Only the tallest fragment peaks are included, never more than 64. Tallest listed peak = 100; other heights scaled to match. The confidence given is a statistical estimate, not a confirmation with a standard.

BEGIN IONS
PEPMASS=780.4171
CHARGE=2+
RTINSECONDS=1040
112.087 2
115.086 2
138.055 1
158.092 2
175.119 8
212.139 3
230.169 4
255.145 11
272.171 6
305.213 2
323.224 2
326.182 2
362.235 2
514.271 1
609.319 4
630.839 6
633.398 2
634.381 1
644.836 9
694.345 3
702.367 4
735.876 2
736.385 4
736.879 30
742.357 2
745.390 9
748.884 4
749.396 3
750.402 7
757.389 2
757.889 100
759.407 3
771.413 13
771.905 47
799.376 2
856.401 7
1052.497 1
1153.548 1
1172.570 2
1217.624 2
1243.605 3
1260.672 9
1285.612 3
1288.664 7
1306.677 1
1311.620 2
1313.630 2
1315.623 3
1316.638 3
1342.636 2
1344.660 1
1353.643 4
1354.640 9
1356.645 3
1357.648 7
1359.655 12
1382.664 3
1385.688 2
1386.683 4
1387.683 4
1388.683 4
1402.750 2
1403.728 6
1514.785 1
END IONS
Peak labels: 175.119 [y1], 272.171 [y2], 514.271 [y6], 742.357 [y10], 799.376 [y11], 856.401 [y12], 362.235 [b1], 1217.624 [b13], 609.319 [b13²⁺], 1288.664 [b14], 644.836 [b14²⁺], 158.092 [y1-NH3], 255.145 [y2-NH3], 326.182 [y3-NH3], 1260.672 [a14], 771.413 [prec-H2O²⁺], 771.905 [prec-NH3²⁺], 112.087 [R-NH3 immonium], 305.213 [whole tag]
Peptide candidates:
1) (tmtpro)-GTGR(me2)GGGGGGGGGAPR [70%]
Neutral mass: 1558.820 Da

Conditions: This sample is of Homo sapiens origin. Proteins were subjected to digestion with trypsin. The mass spectrometer used was Orbitrap Exploris 480, with HCD as the fragmentation method.